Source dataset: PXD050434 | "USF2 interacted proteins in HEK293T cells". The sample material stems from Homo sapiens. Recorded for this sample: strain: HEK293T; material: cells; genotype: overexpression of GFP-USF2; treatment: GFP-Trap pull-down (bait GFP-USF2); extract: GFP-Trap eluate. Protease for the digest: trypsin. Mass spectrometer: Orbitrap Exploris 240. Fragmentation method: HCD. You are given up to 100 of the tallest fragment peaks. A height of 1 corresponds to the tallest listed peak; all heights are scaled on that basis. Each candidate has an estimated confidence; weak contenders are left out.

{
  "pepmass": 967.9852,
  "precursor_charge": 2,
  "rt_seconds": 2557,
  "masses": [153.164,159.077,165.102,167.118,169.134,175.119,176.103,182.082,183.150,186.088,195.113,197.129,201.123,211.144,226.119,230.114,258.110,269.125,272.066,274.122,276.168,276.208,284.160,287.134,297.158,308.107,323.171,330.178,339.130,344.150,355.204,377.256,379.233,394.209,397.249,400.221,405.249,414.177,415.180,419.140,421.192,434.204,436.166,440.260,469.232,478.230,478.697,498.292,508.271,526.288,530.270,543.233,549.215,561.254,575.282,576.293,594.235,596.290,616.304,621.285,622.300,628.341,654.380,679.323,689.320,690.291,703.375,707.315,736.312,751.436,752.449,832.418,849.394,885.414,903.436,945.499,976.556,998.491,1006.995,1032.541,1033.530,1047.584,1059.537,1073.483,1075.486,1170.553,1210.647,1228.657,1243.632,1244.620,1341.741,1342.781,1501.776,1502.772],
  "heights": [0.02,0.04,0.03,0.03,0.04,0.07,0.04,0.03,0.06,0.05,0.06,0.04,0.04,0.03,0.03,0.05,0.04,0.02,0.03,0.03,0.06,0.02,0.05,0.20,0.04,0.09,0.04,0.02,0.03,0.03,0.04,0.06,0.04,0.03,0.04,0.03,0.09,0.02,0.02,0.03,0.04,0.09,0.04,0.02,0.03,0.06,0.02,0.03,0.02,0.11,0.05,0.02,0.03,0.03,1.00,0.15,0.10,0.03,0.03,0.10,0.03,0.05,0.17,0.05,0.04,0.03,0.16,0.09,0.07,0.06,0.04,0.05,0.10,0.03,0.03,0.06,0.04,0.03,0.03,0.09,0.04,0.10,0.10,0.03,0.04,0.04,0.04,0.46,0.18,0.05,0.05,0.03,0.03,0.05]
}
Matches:
#1 TGQFC(cam)LPVSLEKPPQAY | secure, 99%
Mods: carbamidomethylation on C5
Monoisotopic mass: 1933.9608 Da
Explained intensity: 61%
Bonds covered: 12 of 16
Source protein: Dedicator of cytokinesis protein 7 (DOCK7, Q96N67)
Residues: 682-698
Observed mass: 1933.956 Da
Specificity: one end was not made by the enzyme
Annotated peaks: b2 = 159.077 | internal-PP-CO = 167.118 | internal-PV-CO = 169.134 | y1 = 182.082 | internal-LP-CO = 183.150 | internal-GQ = 186.088 | internal-PP = 195.113 | internal-PV = 197.129 | internal-SL = 201.123 | internal-LP = 211.144 | internal-PQ = 226.119 | b3-H2O = 269.125 | internal-C(cam)L = 274.122 | internal-PVS = 284.160 | b3 = 287.134 | internal-PQA = 297.158 | internal-FC(cam) = 308.107 | internal-PPQ = 323.171 | internal-PPQA = 394.209 | internal-FC(cam)L = 421.192 | b4 = 434.204 | internal-QFC(cam) = 436.166 | y4 = 478.230 | internal-PVSLE = 526.288 | y5 = 575.282 | b5 = 594.235 | internal-PVSLEK = 654.380 | a6 = 679.323 | b6-NH3 = 690.291 | y6 = 703.375 | b6 = 707.315 | y7 = 832.418 | b8-H2O = 885.414 | b8 = 903.436 | y8 = 945.499 | y9 = 1032.541 | y11-H2O = 1210.647 | y11 = 1228.657 | y12 = 1341.741 | y13 = 1501.776 | y13 isotope = 1502.772